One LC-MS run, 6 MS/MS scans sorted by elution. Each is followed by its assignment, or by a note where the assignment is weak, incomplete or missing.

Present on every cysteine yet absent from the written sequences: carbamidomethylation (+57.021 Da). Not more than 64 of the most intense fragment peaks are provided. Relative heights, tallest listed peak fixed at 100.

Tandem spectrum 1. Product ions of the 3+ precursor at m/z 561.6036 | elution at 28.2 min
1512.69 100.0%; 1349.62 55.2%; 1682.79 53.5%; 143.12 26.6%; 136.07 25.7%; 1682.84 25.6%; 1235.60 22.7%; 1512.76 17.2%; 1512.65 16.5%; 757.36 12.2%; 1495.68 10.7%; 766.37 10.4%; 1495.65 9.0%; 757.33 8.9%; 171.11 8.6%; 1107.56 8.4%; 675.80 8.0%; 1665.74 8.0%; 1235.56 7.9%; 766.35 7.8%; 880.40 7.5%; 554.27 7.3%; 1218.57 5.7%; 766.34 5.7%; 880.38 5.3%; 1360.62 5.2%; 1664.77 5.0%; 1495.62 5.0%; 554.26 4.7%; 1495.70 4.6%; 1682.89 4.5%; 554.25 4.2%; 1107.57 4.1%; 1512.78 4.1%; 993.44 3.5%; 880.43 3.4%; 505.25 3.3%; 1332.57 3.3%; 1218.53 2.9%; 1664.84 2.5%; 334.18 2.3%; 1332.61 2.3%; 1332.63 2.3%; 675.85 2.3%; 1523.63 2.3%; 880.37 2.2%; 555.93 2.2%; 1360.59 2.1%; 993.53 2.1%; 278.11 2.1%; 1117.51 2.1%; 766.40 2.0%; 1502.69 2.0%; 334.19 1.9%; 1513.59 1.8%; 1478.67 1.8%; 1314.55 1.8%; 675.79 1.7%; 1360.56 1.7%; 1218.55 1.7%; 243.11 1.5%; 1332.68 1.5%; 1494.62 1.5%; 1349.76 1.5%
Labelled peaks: y4 at 554.27 | y6 at 766.35 | y7 at 880.40 | y9++ at 554.26 | y10 at 1235.60 | y11 at 1349.62 | y12 at 1512.69 | b2 at 171.11 | b3 at 334.18 | y10-NH3 at 1218.57 | y11-NH3 at 1332.61 | y12-NH3 at 1495.68 | a2 at 143.12 | precursor-NH3+++ at 555.93 | precursor at 1682.79 | immonium Y at 136.07
Possible sequences:
1. GLYNQNINPDHNQR 55%

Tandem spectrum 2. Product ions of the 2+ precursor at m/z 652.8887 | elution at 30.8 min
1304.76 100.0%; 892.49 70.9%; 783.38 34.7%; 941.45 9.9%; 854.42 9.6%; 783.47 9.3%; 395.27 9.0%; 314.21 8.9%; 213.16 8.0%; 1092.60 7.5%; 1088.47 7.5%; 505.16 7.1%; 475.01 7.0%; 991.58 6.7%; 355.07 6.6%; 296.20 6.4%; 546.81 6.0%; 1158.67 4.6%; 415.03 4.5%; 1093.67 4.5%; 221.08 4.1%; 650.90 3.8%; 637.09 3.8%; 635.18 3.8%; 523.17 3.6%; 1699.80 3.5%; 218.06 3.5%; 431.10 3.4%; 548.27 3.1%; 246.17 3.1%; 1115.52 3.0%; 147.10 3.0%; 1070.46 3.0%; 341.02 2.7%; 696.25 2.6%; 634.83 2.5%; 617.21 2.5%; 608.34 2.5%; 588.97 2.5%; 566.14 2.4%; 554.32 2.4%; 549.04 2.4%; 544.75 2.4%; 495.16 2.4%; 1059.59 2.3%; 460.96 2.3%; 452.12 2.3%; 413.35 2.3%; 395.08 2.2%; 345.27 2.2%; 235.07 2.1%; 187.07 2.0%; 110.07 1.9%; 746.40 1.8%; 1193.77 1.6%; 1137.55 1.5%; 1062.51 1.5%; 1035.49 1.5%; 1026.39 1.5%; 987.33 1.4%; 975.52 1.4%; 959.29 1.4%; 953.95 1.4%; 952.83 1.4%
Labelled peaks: y8 at 892.49 | y9 at 991.58 | y10 at 1092.60 | y10++ at 546.81 | b2 at 213.16 | b3 at 314.21 | b10 at 1059.59 | b11 at 1158.67 | b3-H2O at 296.20 | b4-H2O at 395.27 | precursor at 1304.76
Possible sequences:
1. VITVPQNHAVVK 45%

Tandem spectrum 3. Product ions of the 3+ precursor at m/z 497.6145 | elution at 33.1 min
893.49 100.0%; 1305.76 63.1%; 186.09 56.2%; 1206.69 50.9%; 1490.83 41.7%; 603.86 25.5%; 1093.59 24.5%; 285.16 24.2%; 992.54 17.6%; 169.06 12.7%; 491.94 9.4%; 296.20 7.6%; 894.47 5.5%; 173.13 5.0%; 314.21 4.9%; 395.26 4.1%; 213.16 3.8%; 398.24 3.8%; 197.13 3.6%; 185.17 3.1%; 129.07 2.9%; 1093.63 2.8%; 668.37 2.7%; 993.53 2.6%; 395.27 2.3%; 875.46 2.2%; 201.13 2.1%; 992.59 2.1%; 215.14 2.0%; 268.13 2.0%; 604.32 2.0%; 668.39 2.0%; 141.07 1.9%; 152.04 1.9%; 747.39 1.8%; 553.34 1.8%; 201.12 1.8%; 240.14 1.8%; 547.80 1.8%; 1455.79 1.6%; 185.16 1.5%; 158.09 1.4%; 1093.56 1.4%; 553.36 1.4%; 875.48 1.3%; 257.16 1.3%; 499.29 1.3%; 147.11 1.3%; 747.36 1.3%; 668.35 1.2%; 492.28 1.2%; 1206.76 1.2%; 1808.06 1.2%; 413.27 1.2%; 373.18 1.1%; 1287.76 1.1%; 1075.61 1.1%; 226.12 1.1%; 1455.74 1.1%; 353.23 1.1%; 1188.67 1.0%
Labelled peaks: y1 at 147.11 | y3++ at 173.13 | y5 at 553.34 | y6 at 668.37 | y8 at 893.49 | y9 at 992.54 | y10 at 1093.59 | y11 at 1206.69 | y11++ at 603.86 | y12 at 1305.76 | b2 at 186.09 | b3 at 285.16 | b4 at 398.24 | b5 at 499.29 | y10-H2O at 1075.61 | y11-H2O at 1188.67 | y12-H2O at 1287.76 | b2-NH3 at 169.06 | b3-NH3 at 268.13 | a2 at 158.09 | a3 at 257.16 | precursor-NH3+++ at 491.94 | precursor at 1490.83 | VP internal at 197.13 | VI internal at 213.16 | IT internal at 215.14 | PQ internal at 226.12 | VIT-H2O internal at 296.20 | VIT internal at 314.21
Possible sequences:
1. GQVITVPQN(deam)HAVVK 95%
Calculated mass: 1489.8253 Da

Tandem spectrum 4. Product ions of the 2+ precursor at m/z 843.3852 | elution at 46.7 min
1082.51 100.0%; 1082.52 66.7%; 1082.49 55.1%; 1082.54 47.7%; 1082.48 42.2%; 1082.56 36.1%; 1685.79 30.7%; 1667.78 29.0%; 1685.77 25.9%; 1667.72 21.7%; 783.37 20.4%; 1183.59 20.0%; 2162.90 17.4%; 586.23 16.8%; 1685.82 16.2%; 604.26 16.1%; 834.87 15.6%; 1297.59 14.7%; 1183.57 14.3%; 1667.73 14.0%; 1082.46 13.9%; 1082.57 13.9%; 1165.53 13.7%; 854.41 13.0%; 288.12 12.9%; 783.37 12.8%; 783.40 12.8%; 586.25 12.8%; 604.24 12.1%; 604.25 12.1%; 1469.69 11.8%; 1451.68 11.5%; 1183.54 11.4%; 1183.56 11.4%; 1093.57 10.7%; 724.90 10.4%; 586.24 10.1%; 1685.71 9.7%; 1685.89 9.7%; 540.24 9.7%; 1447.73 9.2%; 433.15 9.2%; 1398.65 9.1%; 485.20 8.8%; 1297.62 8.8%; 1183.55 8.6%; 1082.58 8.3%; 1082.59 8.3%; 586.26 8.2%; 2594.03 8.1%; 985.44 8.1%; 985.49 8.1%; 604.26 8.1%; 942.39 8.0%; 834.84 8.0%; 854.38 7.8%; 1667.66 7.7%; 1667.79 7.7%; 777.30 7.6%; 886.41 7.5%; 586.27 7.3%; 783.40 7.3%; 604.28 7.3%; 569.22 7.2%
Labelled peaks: y7 at 783.37 | y8 at 854.41 | y10 at 1082.51 | y11 at 1183.56 | y12 at 1297.59 | y13 at 1398.65 | y14 at 1469.69 | b3 at 288.12 | b6 at 604.26 | y11-H2O at 1165.53 | y14-H2O at 1451.68 | b5-H2O at 485.20 | b6-H2O at 586.25 | b10-H2O at 942.39 | precursor-NH3++ at 834.87 | precursor at 1685.77
Possible sequences:
1. SEATNTPMAGSVSFMR 90%
Calculated mass: 1684.7549 Da | Peptide ends: one end was not made by the enzyme

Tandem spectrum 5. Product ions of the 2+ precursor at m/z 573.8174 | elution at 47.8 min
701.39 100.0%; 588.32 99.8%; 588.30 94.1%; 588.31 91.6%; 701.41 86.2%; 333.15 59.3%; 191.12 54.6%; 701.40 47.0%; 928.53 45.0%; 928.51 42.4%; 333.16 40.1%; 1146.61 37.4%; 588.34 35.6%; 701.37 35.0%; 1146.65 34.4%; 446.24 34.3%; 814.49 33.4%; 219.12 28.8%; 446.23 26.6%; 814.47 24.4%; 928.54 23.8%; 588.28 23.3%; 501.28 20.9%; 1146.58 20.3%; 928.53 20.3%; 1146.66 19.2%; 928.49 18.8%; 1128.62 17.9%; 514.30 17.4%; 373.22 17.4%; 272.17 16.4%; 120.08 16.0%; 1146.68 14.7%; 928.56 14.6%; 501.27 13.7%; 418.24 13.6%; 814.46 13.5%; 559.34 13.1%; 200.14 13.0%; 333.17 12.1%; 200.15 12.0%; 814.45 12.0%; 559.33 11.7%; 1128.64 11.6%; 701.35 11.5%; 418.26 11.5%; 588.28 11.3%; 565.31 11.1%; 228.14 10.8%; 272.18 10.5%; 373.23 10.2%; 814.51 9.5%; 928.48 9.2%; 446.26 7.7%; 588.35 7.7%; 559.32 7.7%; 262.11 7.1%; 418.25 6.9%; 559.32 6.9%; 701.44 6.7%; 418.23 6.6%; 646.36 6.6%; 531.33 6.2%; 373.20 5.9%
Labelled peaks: y2 at 272.17 | y3 at 373.22 | y4 at 501.28 | y5 at 588.31 | y6 at 701.40 | y7 at 814.47 | y8 at 928.53 | b3 at 333.15 | b4 at 446.24 | b5 at 559.32 | b6 at 646.36 | a2 at 191.12 | a5 at 531.33 | precursor-NH3++ at 565.31 | immonium F at 120.08
Possible sequences:
1. AFNLLSQTPR 99%
Calculated mass: 1145.6193 Da | Peptide ends: one end was not made by the enzyme

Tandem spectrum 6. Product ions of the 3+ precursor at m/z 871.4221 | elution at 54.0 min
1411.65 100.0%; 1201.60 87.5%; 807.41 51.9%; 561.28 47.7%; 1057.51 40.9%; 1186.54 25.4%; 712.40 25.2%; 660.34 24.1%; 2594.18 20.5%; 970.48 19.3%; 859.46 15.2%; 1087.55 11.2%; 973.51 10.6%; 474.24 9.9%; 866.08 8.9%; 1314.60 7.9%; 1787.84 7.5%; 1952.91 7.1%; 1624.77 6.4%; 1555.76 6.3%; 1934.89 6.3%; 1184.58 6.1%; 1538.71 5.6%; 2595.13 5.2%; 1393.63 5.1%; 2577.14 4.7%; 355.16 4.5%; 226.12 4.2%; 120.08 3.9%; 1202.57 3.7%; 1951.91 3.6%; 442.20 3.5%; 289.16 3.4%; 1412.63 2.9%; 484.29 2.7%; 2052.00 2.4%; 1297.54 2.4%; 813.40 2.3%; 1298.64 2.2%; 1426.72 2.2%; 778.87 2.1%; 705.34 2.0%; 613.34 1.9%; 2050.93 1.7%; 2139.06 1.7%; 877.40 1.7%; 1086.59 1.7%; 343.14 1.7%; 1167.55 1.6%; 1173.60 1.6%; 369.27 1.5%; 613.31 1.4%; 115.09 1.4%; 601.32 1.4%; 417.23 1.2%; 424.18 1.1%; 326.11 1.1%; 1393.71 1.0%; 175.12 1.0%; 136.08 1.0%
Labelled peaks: y1 at 175.12 | y3 at 417.23 | y4 at 474.24 | y5 at 561.28 | y6 at 660.34 | y7 at 807.41 | y8 at 970.48 | y9 at 1057.51 | y10 at 1186.54 | y11 at 1314.60 | y12 at 1411.65 | y15++ at 877.40 | b4 at 484.29 | b6 at 712.40 | b7 at 859.46 | b8 at 973.51 | b9 at 1087.55 | b10 at 1201.60 | b11 at 1298.64 | b12 at 1426.72 | b13 at 1555.76 | b16 at 1952.91 | b17 at 2052.00 | y12-H2O at 1393.63 | b10-NH3 at 1184.58 | b12-NH3++ at 705.34 | b13-NH3 at 1538.71 | b14-H2O at 1624.77 | b14-NH3++ at 813.40 | b15-H2O at 1787.84 | b16-H2O at 1934.89 | a10 at 1173.60 | PQ internal at 226.12 | PQE internal at 355.16 | PQES internal at 442.20 | immonium F at 120.08 | immonium Y at 136.08
Possible sequences:
1. RLVDEVFNNNPQESYFVSGQNR 99%
Calculated mass: 2611.2415 Da | Peptide ends: one end was not made by the enzyme

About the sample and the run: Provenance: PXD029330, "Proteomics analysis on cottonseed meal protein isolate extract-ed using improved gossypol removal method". The sample derives from Gossypium hirsutum. Sample conditions: material: cottonseed meal protein isolate; treatment: gossypol removal (phosphoric acid in ethanol). Enzyme used for proteolysis: trypsin. For these measurements the instrument was TripleTOF 6600.